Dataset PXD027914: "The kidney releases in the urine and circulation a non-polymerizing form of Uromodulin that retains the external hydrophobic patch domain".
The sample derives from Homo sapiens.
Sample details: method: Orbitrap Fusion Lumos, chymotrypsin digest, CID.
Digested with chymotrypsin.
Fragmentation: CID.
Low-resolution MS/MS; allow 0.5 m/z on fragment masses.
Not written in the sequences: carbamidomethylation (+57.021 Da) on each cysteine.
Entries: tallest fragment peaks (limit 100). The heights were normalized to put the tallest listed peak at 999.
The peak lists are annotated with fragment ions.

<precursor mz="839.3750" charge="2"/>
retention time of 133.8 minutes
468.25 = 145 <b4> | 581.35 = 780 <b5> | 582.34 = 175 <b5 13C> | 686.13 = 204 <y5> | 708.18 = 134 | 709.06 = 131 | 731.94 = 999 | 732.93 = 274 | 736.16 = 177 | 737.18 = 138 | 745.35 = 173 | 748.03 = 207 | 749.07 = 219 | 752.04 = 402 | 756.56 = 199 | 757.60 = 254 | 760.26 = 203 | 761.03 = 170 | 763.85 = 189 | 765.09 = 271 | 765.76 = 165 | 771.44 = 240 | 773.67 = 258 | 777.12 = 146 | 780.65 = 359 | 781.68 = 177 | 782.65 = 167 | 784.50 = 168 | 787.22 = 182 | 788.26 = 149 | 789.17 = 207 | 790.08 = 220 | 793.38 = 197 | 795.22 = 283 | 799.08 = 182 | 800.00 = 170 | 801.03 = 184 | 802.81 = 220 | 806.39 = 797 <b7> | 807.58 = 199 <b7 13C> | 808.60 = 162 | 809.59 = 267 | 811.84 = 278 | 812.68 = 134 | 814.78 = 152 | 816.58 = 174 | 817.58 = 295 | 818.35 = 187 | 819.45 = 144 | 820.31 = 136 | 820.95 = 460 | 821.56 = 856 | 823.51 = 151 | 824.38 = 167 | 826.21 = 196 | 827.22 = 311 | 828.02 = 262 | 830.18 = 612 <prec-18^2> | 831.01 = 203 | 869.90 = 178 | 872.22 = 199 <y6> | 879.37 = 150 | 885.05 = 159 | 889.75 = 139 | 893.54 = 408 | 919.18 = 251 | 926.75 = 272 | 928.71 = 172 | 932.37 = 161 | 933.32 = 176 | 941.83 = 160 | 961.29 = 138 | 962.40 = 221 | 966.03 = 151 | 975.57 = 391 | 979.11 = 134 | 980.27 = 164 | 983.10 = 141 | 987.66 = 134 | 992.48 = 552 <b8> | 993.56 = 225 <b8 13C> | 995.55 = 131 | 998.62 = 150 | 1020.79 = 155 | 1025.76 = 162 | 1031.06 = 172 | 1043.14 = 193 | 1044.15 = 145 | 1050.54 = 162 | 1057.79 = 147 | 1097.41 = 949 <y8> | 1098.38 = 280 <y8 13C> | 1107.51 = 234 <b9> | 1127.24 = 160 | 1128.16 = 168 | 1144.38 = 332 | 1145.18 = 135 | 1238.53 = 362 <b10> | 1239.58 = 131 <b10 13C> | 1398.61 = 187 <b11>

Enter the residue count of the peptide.
13 residues long.

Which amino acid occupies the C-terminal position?
Phenylalanine, symbol F.

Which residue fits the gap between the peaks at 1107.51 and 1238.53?
The interval measures 131.02 and matches methionine (M), residue mass 131.04.

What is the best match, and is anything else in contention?
IPEQLPQWDMCNF, probability 0.99

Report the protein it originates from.
Lysosomal protective protein (CTSA, P10619), residues 352 to 364.

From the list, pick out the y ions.
y5, y6 and y8.